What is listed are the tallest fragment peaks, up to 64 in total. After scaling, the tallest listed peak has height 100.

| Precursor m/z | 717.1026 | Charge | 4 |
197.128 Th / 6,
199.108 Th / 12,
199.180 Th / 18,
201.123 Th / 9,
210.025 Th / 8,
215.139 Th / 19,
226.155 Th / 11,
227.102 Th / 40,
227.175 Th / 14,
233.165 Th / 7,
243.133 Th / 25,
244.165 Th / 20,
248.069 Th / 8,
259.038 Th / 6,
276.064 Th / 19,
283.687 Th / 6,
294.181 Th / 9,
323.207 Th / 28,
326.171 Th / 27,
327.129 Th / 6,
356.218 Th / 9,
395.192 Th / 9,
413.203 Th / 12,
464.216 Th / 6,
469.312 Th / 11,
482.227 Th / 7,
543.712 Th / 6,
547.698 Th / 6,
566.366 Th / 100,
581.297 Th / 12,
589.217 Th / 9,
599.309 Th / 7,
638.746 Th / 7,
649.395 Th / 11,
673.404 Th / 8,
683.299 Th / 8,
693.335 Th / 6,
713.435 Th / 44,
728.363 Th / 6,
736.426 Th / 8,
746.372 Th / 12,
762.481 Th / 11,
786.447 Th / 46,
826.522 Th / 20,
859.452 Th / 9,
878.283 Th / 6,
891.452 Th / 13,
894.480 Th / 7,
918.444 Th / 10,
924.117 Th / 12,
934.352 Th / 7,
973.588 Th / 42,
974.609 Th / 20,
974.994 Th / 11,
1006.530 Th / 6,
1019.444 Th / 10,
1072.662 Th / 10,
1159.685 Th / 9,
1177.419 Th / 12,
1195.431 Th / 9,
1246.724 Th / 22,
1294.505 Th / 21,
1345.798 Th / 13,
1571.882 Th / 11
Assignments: {"566.366": "y5", "786.447": "y14(2+)", "713.435": "y6", "973.588": "y8", "227.102": "int. PE", "323.207": "int. PPK", "326.171": "int. VPE", "1246.724": "y11", "1294.505": "b11", "244.165": "y2", "826.522": "y7", "276.064": "b3", "1345.798": "y12", "199.108": "int. PE-CO", "413.203": "int. PEVS", "1177.419": "b10-H2O", "469.312": "y4", "1571.882": "y14", "226.155": "y2-H2O", "1072.662": "y9", "589.217": "b10-H2O(2+)", "1159.685": "y10", "1195.431": "b10", "201.123": "int. TV", "248.069": "a3", "673.404": "y12(2+)", "599.309": "int. PEVSSV", "638.746": "b11-H2O(2+)", "934.352": "b8", "197.128": "int. VP", "283.687": "y5(2+)", "547.698": "b9(2+)"}
First choice: DCGC(cam)KPC(cam)IC(cam)TVPEVSSVFIFPPKPK
Estimated confidence: 99%
Lower-ranked matches: nothing close
Modified residues: carbamidomethylation on C4, carbamidomethylation on C7 and carbamidomethylation on C9; Calculated monoisotopic mass: 2864.3733 Da; Share of listed intensity explained: 65%; Backbone bonds with an ion: 15 of 24; Species: Mus musculus; Neutral mass: 2864.381 Da; Residues the ladder does not order: D1-G3, C4-I8, P12-E13, P22-K23, P24-K25

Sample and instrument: Derived from Mus musculus. Sample conditions: strain: E14TG2a embryonic stem cells; material: nuclear extract; genotype: 3xHA-E2F6 expressing; treatment: anti-HA immunoprecipitation. Instrument of acquisition: Q Exactive Plus.